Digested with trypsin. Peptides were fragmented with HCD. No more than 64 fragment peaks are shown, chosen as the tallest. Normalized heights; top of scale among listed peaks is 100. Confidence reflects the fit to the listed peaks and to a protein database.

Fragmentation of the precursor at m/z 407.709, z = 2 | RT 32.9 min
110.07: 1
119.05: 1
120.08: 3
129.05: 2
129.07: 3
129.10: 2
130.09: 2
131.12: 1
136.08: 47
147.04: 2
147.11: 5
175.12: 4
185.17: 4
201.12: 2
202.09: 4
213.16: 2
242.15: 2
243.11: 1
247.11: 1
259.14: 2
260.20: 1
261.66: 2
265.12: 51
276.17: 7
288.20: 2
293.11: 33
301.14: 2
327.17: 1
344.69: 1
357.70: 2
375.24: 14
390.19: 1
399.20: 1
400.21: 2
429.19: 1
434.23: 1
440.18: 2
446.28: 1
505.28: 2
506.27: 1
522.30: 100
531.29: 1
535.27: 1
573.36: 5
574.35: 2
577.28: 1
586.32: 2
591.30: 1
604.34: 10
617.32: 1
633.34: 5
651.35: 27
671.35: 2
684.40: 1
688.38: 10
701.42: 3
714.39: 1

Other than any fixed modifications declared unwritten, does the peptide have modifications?
The answer is no.

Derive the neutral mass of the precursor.
Take the m/z, subtract 1.00728, multiply what remains by 2, and you get 813.403 Da.

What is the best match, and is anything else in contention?
YEFVTR (confidence 98%)

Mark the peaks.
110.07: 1 [n/a]
119.05: 1 [n/a]
120.08: 3 [immonium F]
129.05: 2 [n/a]
129.07: 3 [n/a]
129.10: 2 [n/a]
130.09: 2 [n/a]
131.12: 1 [n/a]
136.08: 47 [immonium Y]
147.04: 2 [n/a]
147.11: 5 [n/a]
175.12: 4 [y1]
185.17: 4 [n/a]
201.12: 2 [int VT]
202.09: 4 [n/a]
213.16: 2 [n/a]
242.15: 2 [n/a]
243.11: 1 [n/a]
247.11: 1 [n/a]
259.14: 2 [y2-NH3]
260.20: 1 [n/a]
261.66: 2 [y4²⁺]
265.12: 51 [a2]
276.17: 7 [y2]
288.20: 2 [n/a]
293.11: 33 [b2]
301.14: 2 [n/a]
327.17: 1 [n/a]
344.69: 1 [n/a]
357.70: 2 [n/a]
375.24: 14 [y3]
390.19: 1 [n/a]
399.20: 1 [prec-NH3²⁺]
400.21: 2 [n/a]
429.19: 1 [n/a]
434.23: 1 [n/a]
440.18: 2 [b3]
446.28: 1 [n/a]
505.28: 2 [y4-NH3]
506.27: 1 [n/a]
522.30: 100 [y4]
531.29: 1 [n/a]
535.27: 1 [n/a]
573.36: 5 [n/a]
574.35: 2 [n/a]
577.28: 1 [n/a]
586.32: 2 [n/a]
591.30: 1 [n/a]
604.34: 10 [n/a]
617.32: 1 [n/a]
633.34: 5 [y5-H2O]
651.35: 27 [y5]
671.35: 2 [n/a]
684.40: 1 [n/a]
688.38: 10 [n/a]
701.42: 3 [n/a]
714.39: 1 [n/a]